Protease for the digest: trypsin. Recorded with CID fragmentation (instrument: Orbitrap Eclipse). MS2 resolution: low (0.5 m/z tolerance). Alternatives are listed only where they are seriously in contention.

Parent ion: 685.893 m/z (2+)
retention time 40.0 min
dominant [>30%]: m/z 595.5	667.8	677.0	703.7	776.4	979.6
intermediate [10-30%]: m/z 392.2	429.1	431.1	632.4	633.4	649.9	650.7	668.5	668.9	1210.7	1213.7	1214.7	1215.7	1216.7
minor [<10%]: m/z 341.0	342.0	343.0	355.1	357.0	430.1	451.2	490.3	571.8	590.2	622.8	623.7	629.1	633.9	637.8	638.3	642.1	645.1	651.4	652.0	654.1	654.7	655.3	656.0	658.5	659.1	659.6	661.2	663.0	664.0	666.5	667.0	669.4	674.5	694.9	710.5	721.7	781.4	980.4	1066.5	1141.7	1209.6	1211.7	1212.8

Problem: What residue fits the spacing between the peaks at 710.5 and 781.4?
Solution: The residue matching the gap of 70.9 is alanine (A), residue mass 71.0.

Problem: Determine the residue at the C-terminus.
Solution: K (lysine).

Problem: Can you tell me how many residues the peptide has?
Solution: Peptide length = 8 residues.

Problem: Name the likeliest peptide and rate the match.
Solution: (+304.21)-SPTADGSK(+304.21) [95%]

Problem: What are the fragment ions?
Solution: b1 392.2; y1 451.2; b3 590.2; y3 595.5; a4 633.4; p-H2O++ 677.0; y4 710.5; b5 776.4; y5 781.4; y7 979.6; y7 isotope 980.4

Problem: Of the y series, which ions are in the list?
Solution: y1, y3, y4, y5 and y7.

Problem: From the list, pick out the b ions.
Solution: b1, b3 and b5.